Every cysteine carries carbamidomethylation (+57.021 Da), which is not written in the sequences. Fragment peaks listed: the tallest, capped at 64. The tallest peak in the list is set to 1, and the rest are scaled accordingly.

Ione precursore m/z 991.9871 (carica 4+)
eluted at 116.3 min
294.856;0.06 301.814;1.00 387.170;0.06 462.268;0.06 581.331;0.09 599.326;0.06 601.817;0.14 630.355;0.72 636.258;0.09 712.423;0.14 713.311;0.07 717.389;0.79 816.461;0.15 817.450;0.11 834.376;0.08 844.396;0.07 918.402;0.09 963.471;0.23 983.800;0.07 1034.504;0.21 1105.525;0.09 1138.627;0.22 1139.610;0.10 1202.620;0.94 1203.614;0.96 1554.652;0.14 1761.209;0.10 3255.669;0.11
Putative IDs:
1) SEAFNSIVDAAFDEGILTVVAAGNENQPAAM[Oxidation]VSPASSIR | uncertain, 60%
Neutral mass: 3963.919 Da
Fragment assignments:
294.856;0.06 [unassigned] 301.814;1.00 [unassigned] 387.170;0.06 [int(PAAM[Oxidation])] 462.268;0.06 [y4] 581.331;0.09 [unassigned] 599.326;0.06 [unassigned] 601.817;0.14 [y12^2+] 630.355;0.72 [y6] 636.258;0.09 [b6] 712.423;0.14 [unassigned] 713.311;0.07 [unassigned] 717.389;0.79 [y7] 816.461;0.15 [y8] 817.450;0.11 [unassigned] 834.376;0.08 [unassigned] 844.396;0.07 [y16^2+] 918.402;0.09 [unassigned] 963.471;0.23 [unassigned] 983.800;0.07 [unassigned] 1034.504;0.21 [y21-NH3^2+] 1105.525;0.09 [b11] 1138.627;0.22 [y12-CH4SO] 1139.610;0.10 [unassigned] 1202.620;0.94 [y12] 1203.614;0.96 [y12 13C] 1554.652;0.14 [unassigned] 1761.209;0.10 [unassigned] 3255.669;0.11 [unassigned]

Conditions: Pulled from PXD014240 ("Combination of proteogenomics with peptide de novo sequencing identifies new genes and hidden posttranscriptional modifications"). This sample is of Sordaria macrospora origin. Sample conditions: strain: R19027 (wild type); genotype: wild type; genome: PRJNA391581; material: mycelium; time: 7 days; medium: BMM liquid medium; method: trypsin digestion, pH 8. The proteins underwent trypsin digestion.